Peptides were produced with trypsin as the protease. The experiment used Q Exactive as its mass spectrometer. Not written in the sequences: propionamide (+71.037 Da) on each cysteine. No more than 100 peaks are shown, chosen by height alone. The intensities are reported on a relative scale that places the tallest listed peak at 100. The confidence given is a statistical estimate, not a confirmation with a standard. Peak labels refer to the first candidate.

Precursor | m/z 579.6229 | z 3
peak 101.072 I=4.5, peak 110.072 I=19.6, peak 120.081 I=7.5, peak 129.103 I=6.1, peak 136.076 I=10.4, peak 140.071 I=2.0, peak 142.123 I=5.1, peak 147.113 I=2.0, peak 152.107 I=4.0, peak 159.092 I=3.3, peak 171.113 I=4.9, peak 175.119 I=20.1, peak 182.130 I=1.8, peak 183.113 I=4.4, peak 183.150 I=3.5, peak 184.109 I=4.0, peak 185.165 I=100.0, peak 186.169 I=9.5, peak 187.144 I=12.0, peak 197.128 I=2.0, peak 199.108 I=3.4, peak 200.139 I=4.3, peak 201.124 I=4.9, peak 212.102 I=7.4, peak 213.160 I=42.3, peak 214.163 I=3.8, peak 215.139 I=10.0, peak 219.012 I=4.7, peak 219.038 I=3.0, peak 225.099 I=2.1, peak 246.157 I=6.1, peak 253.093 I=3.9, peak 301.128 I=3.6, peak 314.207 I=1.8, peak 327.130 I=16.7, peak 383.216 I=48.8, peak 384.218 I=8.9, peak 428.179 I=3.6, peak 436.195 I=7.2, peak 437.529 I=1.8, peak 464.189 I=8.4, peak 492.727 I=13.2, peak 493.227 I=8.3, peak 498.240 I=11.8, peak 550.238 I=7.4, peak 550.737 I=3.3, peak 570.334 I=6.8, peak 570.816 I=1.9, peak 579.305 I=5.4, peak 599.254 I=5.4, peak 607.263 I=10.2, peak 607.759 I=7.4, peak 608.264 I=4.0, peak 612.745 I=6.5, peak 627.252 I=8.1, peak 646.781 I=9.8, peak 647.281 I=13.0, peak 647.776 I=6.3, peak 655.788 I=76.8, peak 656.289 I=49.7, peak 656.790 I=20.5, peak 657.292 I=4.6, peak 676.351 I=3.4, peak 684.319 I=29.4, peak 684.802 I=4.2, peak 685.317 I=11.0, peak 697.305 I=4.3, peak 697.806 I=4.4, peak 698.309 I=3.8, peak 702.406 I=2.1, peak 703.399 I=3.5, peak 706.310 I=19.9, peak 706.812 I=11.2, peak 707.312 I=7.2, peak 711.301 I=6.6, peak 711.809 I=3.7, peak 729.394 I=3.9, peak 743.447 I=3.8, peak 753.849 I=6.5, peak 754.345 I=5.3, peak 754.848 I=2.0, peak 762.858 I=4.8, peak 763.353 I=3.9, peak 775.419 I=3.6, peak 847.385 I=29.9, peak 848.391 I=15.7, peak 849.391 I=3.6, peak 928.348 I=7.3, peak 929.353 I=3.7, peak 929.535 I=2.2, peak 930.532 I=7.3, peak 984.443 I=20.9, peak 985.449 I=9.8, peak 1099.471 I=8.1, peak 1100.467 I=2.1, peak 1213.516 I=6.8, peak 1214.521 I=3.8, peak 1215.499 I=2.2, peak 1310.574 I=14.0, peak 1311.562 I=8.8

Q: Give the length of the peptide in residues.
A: Number of residues: 14.

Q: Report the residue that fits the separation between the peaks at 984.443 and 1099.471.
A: Measured gap 115.028 versus residue mass 115.027: a match to aspartate (D).

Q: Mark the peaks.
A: 110.072 [imm. H]; 136.076 [imm. Y]; 159.092 [imm. W]; 171.113 [internal-TP-CO]; 175.119 [y1]; 184.109 [internal-PN-CO]; 185.165 [a2]; 186.169 [a2 isotope]; 187.144 [internal-LT-CO]; 197.128 [internal-LT-H2O]; 199.108 [internal-TP]; 212.102 [internal-PN]; 213.160 [b2]; 214.163 [b2 isotope]; 215.139 [internal-LT]; 225.099 [internal-DH-CO]; 246.157 [y2]; 253.093 [internal-DH]; 301.128 [internal-HY]; 314.207 [internal-VLT]; 327.130 [internal-PND]; 383.216 [y3]; 384.218 [y3 isotope]; 428.179 [internal-TPND]; 464.189 [internal-PNDH]; 492.727 [y7²⁺]; 493.227 [y7²⁺ isotope]; 498.240 [y4]; 550.238 [y8²⁺]; 550.737 [y8²⁺ isotope]; 607.263 [y9²⁺]; 607.759 [y9²⁺ isotope]; 608.264 [y9²⁺ 2nd isotope]; 627.252 [internal-PNDHY]; 646.781 [y10-H2O²⁺]; 647.281 [y10-NH3²⁺]; 655.788 [y10²⁺]; 656.289 [y10²⁺ isotope]; 656.790 [y10²⁺ 2nd isotope]; 657.292 [y10²⁺ 3rd isotope]; 684.319 [y5]; 685.317 [y5 isotope]; 697.305 [y11-H2O²⁺]; 697.806 [y11-NH3²⁺]; 698.309 [y11-NH3²⁺ isotope]; 706.310 [y11²⁺]; 706.812 [y11²⁺ isotope]; 707.312 [y11²⁺ 2nd isotope]; 753.849 [y12-H2O²⁺]; 754.345 [y12-H2O²⁺ isotope]; 754.848 [y12-H2O²⁺ 2nd isotope]; 762.858 [y12²⁺]; 763.353 [y12²⁺ isotope]; 847.385 [y6]; 848.391 [y6 isotope]; 849.391 [y6 2nd isotope]; 984.443 [y7]; 985.449 [y7 isotope]; 1099.471 [y8]; 1100.467 [y8 isotope]; 1213.516 [y9]; 1214.521 [y9 isotope]; 1310.574 [y10]

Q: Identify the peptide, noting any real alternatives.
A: LVLTPNDHYWDHAR [99%]

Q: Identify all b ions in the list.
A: b2.

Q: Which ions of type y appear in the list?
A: y1, y2, y3, y4, y5, y6, y7, y8, y9, y10, y11 and y12.

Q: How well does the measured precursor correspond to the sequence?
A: We calculate m/z 579.6216, so the error is +2.2 ppm.

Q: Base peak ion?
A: m/z 185.165 is labelled a2, which refers to the first 2 residues (LV), charge 1+, minus CO.